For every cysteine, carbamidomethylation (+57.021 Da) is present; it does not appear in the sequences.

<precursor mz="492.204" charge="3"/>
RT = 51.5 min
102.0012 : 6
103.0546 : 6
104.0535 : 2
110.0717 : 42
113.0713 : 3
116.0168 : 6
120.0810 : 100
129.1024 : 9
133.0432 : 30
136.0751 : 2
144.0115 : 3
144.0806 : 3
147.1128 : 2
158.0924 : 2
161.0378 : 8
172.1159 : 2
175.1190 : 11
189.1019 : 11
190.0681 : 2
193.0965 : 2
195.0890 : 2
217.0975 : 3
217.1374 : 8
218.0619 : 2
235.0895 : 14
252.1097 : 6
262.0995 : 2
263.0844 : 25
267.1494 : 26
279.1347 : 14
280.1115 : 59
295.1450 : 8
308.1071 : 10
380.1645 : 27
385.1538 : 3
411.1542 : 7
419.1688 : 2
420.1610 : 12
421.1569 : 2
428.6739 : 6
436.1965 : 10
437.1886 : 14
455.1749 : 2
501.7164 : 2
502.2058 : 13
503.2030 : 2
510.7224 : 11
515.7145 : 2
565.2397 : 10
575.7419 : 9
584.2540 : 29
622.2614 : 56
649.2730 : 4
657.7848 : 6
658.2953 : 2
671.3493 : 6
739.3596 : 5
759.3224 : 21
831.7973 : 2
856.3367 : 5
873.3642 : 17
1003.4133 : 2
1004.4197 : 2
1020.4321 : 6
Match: CFFFNHGECTR, probability 99%
Species: Homo sapiens
Observed mass: 1473.590 Da
Order not fixed by the main ion series: C9-T10
What each peak is:
102.0012 : 6 ?
103.0546 : 6 ?
104.0535 : 2 ?
110.0717 : 42 imm. H
113.0713 : 3 ?
116.0168 : 6 ?
120.0810 : 100 imm. F
129.1024 : 9 ?
133.0432 : 30 a1
136.0751 : 2 ?
144.0115 : 3 ?
144.0806 : 3 ?
147.1128 : 2 ?
158.0924 : 2 y1-NH3
161.0378 : 8 ?
172.1159 : 2 ?
175.1190 : 11 y1
189.1019 : 11 ?
190.0681 : 2 ?
193.0965 : 2 ?
195.0890 : 2 int(HG)
217.0975 : 3 ?
217.1374 : 8 ?
218.0619 : 2 ?
235.0895 : 14 ?
252.1097 : 6 int(NH)
262.0995 : 2 ?
263.0844 : 25 ?
267.1494 : 26 int(FF-CO)
279.1347 : 14 ?
280.1115 : 59 a2
295.1450 : 8 int(FF)
308.1071 : 10 b2
380.1645 : 27 y6++
385.1538 : 3 ?
411.1542 : 7 ?
419.1688 : 2 y3-NH3
420.1610 : 12 ?
421.1569 : 2 ?
428.6739 : 6 y7-NH3++
436.1965 : 10 y3
437.1886 : 14 y7++
455.1749 : 2 b3
501.7164 : 2 y8-H2O++
502.2058 : 13 y8-NH3++
503.2030 : 2 ?
510.7224 : 11 y8++
515.7145 : 2 ?
565.2397 : 10 y4
575.7419 : 9 y9-NH3++
584.2540 : 29 y9++
622.2614 : 56 y5
649.2730 : 4 y10-NH3++
657.7848 : 6 y10++
658.2953 : 2 ?
671.3493 : 6 ?
739.3596 : 5 ?
759.3224 : 21 y6
831.7973 : 2 ?
856.3367 : 5 y7-NH3
873.3642 : 17 y7
1003.4133 : 2 y8-NH3
1004.4197 : 2 y8-NH3 iso1
1020.4321 : 6 y8

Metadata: Material from Homo sapiens was analysed. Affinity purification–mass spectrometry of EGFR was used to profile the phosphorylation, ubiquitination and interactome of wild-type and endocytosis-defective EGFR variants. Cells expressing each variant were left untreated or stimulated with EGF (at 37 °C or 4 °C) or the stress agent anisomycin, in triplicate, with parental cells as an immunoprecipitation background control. Sample details: material: cells; genotype: wild type EGFR; treatment: EGF; extract: EGFR immunoprecipitate; method: AP-MS, Q Exactive. MS/MS fragmentation: HCD.